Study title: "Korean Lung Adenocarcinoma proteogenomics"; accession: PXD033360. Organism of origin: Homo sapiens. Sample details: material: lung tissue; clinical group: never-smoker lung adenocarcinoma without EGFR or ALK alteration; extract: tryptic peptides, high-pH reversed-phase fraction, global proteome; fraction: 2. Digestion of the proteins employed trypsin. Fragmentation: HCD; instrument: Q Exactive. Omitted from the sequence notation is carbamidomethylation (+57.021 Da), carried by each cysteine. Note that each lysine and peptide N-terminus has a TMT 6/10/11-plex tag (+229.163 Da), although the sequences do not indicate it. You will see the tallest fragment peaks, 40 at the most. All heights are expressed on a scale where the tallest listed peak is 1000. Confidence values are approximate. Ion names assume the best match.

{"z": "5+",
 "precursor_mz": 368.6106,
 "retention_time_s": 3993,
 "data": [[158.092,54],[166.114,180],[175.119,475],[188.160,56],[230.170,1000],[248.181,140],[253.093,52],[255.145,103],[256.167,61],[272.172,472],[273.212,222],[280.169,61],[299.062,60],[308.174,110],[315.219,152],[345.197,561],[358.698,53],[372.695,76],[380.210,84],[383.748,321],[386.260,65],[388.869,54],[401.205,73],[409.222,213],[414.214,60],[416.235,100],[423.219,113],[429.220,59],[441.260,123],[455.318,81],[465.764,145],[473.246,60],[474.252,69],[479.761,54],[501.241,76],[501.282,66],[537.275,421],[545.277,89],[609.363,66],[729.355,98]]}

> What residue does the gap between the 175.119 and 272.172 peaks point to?
A difference of 97.053 is observed; it matches proline (P), residue mass 97.053.

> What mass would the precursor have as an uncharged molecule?
Taking the proton mass 1.00728 off the m/z and then multiplying by 5 gives 1838.017 Da.

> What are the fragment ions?
175.119 y(1)
272.172 y(2)
315.219 y(3) 2+
383.748 y(4) 2+
256.167 y(4) 3+
441.260 y(5) 2+
345.197 b(1)
308.174 b(3) 2+
372.695 b(4) 2+
423.219 b(5) 2+
479.761 b(6) 2+
537.275 b(7) 2+
158.092 y(1)-NH3
255.145 y(2)-NH3
414.214 b(5)-H2O 2+
253.093 internal DH
455.318 internal KP
501.241 internal NRET
230.170 cleaved tag

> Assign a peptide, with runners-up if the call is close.
DNRETLDHKPR
Certainty: 99%

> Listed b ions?
b1, b3, b4, b5, b6 and b7.

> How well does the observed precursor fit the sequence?
m/z calculated: 368.6106. Resulting error: +0.1 ppm.

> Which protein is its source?
Dolichyl-diphosphooligosaccharide--protein glycosyltransferase subunit STT3B (STT3B, Q8TCJ2), residues 776 to 786.